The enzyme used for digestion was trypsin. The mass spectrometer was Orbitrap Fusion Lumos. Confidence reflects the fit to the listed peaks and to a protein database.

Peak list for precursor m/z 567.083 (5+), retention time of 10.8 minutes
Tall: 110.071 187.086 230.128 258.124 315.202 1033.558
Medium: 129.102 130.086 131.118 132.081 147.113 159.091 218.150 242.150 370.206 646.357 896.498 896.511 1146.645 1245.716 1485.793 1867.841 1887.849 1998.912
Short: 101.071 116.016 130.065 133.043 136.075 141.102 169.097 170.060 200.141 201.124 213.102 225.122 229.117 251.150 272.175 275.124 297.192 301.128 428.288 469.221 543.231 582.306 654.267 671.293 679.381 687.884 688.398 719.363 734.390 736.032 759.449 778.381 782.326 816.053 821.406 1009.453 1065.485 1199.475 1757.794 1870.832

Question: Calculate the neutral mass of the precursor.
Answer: Mass (neutral) 2830.379 Da, computed as (m/z − 1.00728) × 5.

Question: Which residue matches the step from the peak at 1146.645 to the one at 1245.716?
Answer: The peaks are 99.071 apart, matching valine (V) with residue mass 99.068.

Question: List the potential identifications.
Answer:
* AWLQQYHNQC(+57.02)QEVLHHISMIPAK 99%

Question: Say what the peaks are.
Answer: 147.11 [y1] | 218.15 [y2] | 315.20 [y3] | 428.29 [y4] | 646.36 [y6] | 759.45 [y7] | 896.50 [y8] | 1033.56 [y9] | 1146.65 [y10] | 1245.72 [y11] | 687.88 [y12^2] | 778.38 [y19^3] | 258.12 [b2] | 129.10 [y1-H2O] | 130.09 [y1-NH3] | 200.14 [y2-H2O] | 201.12 [y2-NH3] | 297.19 [y3-H2O] | 1485.79 [y13-NH3] | 230.13 [a2] | 141.10 [internal PA-CO] | 169.10 [internal PA] | 229.12 [internal EV] | 242.15 [internal LQ] | 251.15 [internal LH] | 275.12 [internal HH] | 301.13 [internal YH] | 370.21 [internal LQQ] | 469.22 [internal HISM] | 543.23 [internal QYHN] | 101.07 [immonium Q] | 110.07 [immonium H] | 133.04 [immonium C(cam)] | 136.08 [immonium Y] | 159.09 [immonium W]

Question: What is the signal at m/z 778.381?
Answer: Ion: y19^3. m/z: 778.381. Corresponds to the last 19 residues (QYHNQCQEVLHHISMIPAK), charge 3+.

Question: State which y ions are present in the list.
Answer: y1, y2, y3, y4, y6, y7, y8, y9, y10, y11, y12 and y19.